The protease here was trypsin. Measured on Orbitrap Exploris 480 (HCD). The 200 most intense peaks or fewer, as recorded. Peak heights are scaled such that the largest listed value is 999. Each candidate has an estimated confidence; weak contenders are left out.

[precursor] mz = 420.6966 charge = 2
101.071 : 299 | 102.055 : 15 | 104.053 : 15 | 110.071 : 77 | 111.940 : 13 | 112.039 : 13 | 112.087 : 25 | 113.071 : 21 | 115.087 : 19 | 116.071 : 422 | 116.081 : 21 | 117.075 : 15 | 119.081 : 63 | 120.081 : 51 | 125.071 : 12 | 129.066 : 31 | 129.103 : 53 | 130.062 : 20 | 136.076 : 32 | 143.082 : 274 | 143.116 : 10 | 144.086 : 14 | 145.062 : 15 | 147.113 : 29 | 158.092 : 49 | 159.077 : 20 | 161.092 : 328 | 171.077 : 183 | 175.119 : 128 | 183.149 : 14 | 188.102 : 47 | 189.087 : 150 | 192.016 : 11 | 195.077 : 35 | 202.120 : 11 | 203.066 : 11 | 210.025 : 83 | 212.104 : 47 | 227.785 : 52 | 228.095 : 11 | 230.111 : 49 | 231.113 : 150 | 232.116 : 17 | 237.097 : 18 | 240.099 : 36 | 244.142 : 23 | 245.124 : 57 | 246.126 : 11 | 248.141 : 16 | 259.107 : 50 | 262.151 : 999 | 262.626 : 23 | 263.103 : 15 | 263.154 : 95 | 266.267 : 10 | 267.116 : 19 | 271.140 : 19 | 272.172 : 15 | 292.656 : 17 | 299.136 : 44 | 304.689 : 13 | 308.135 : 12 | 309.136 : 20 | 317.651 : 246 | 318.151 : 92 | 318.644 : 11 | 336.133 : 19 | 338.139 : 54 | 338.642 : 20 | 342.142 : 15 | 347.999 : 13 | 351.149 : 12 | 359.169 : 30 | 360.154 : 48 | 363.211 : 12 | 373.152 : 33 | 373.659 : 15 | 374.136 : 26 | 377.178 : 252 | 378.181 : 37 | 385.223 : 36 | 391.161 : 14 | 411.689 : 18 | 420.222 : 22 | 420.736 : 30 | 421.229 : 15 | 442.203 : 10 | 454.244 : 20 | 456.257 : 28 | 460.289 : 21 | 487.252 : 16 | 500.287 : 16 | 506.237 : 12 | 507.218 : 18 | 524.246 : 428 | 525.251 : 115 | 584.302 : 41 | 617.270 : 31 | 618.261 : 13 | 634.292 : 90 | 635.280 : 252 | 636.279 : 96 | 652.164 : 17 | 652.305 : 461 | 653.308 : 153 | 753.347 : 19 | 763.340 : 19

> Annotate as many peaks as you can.
175.119 = y1 +R; 262.151 = y2 +S; 377.178 = y3 +D; 524.246 = y4 +F; 262.626 = y4++; 652.305 = y5 +Q; 753.347 = y6 +T; 189.087 = b2 +ST; 158.092 = y1-NH3; 244.142 = y2-H2O; 245.124 = y2-NH3; 359.169 = y3-H2O; 360.154 = y3-NH3; 506.237 = y4-H2O; 507.218 = y4-NH3; 634.292 = y5-H2O; 635.280 = y5-NH3; 317.651 = y5-H2O++; 171.077 = b2-H2O; 299.136 = b3-H2O; 161.092 = a2; 411.689 = precursor-H2O++; 203.066 = DS internal; 263.103 = FD internal; 391.161 = QFD internal; 101.071 = Imm-Q; 112.087 = Imm-R-NH3; 120.081 = Imm-F; 246.126 = y2-NH3 isotope; 263.154 = y2 isotope; 318.151 = y5-H2O++ isotope; 378.181 = y3 isotope; 525.251 = y4 isotope; 636.279 = y5-NH3 isotope; 653.308 = y5 isotope

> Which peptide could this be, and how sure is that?
STQFDSR
Conf.: very strong, 99%

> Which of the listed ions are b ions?
b2.